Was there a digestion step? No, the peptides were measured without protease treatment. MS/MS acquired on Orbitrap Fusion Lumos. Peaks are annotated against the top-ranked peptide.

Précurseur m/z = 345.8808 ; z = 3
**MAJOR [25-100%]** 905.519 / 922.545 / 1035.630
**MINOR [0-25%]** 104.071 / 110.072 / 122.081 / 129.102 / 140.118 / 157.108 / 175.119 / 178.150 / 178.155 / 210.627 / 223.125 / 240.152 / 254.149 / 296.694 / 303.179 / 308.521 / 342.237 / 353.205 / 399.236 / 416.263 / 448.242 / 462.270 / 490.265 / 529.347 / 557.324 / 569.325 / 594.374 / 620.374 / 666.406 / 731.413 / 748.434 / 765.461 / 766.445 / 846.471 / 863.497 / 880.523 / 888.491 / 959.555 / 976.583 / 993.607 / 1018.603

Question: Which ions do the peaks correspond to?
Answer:
m/z 416.26: y3 +QRL
m/z 529.35: y4 +I
m/z 666.41: y5 +H
m/z 157.11: b2++ +RR
m/z 254.15: b4++ +GH
m/z 620.37: b5 +I
m/z 748.43: b6 +Q
m/z 399.24: y3-NH3
m/z 353.21: b3-NH3
m/z 490.27: b4-NH3
m/z 731.41: b6-NH3
m/z 342.24: a3
m/z 1035.63: precursor
m/z 110.07: Imm-H

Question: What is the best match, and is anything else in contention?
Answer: RRGHIQRL (99%)

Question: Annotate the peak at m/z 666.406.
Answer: It is y5 at m/z 666.406: the last 5 residues (HIQRL), charge 1+.

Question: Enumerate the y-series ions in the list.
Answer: y3, y4 and y5.

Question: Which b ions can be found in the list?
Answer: b2, b4, b5 and b6.

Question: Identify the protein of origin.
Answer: Glycerophosphodiester phosphodiesterase domain-containing protein 5 (GDPD5, Q8WTR4), residues 422 to 429.